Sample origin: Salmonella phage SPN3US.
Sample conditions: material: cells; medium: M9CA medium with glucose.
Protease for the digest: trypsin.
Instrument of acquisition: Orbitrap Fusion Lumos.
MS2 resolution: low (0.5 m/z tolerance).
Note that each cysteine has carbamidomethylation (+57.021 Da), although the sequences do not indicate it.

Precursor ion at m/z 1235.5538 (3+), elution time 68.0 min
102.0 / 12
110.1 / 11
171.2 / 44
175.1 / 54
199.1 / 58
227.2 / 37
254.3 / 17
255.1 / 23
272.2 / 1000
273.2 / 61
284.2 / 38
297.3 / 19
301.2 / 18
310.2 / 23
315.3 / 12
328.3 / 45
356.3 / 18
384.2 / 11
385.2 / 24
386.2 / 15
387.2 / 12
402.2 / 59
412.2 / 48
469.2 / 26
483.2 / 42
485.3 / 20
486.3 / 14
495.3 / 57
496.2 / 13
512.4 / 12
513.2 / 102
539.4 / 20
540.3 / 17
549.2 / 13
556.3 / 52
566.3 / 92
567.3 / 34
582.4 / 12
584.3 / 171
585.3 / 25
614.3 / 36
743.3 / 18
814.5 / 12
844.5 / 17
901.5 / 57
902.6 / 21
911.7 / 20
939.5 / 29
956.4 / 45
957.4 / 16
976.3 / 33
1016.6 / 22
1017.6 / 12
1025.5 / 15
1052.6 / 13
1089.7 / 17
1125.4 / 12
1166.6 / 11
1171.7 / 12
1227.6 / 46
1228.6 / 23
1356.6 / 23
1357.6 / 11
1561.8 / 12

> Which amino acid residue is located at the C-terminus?
Arginine, written R.

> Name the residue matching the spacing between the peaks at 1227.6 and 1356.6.
Gap 129.0: glutamate (E), residue mass 129.0.

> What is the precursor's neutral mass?
3703.640 Da, where the mass equals 3 times (m/z − 1.00728).

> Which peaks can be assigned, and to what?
{"175.1": "y1", "272.2": "y2", "614.3": "y5", "901.5": "y8", "1227.6": "y11", "1356.6": "y12", "199.1": "b2", "328.3": "b3", "385.2": "b4", "513.2": "b5", "584.3": "b6", "939.5": "b9", "911.7": "b16++", "255.1": "y2-NH3", "469.2": "y4-NH3", "310.2": "b3-H2O", "495.3": "b5-H2O", "566.3": "b6-H2O", "171.2": "a2", "485.3": "a5", "556.3": "a6", "110.1": "H immonium", "496.2": "b5-H2O 13C", "585.3": "b6 13C", "902.6": "y8 13C", "1228.6": "y11 13C", "1357.6": "y12 13C"}

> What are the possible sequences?
  TPEGQAPEEIIM(ox)DQHEEVEAVEPNDSAEQVDPR (99%)

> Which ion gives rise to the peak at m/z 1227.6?
The signal at m/z 1227.6 corresponds to y11, namely the last 11 residues (PNDSAEQVDPR), charge 1+.

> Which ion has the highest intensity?
m/z 272.2 corresponds to y2, i.e. the last 2 residues (PR), charge 1+.